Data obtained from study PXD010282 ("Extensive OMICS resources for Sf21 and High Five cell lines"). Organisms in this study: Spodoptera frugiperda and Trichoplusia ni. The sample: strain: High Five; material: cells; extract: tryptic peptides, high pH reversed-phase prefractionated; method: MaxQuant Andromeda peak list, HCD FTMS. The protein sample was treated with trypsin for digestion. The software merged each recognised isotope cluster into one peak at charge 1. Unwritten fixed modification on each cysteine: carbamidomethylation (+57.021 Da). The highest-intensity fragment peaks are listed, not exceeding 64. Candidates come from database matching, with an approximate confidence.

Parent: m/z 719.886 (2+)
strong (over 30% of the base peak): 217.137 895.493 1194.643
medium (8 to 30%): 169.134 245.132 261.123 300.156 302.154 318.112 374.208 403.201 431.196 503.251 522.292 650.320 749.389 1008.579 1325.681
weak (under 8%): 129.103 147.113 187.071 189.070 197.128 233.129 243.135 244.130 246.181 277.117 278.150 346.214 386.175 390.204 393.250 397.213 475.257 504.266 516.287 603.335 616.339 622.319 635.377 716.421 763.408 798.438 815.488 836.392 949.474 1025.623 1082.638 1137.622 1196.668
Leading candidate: IMGEIPYIEFVK
Estimated confidence: very strong
PTMs: none
Chemical formula: C69H107N13O18S
Matched intensity: 86%
Taxon: Trichoplusia ni
Precursor neutral mass: 1437.757 Da
Residues whose order the peaks leave open: none
Matched peaks: 129.103 -> y1-H2O; 147.113 -> y1; 187.071 -> int(GE); 189.070 -> int(MG); 217.137 -> a2; 233.129 -> int(PY-CO); 243.135 -> int(EI); 245.132 -> b2; 246.181 -> y2; 261.123 -> int(PY); 277.117 -> int(EF); 300.156 -> int(GEI); 302.154 -> b3; 318.112 -> int(MGE); 374.208 -> int(IPY); 390.204 -> int(IEF); 393.250 -> y3; 403.201 -> a4; 431.196 -> b4; 503.251 -> int(EIPY); 522.292 -> y4; 635.377 -> y5; 650.320 -> int(PYIEF); 749.389 -> int(PYIEFV); 798.438 -> y6; 895.493 -> y7; 1008.579 -> y8; 1137.622 -> y9; 1194.643 -> y10; 1325.681 -> y11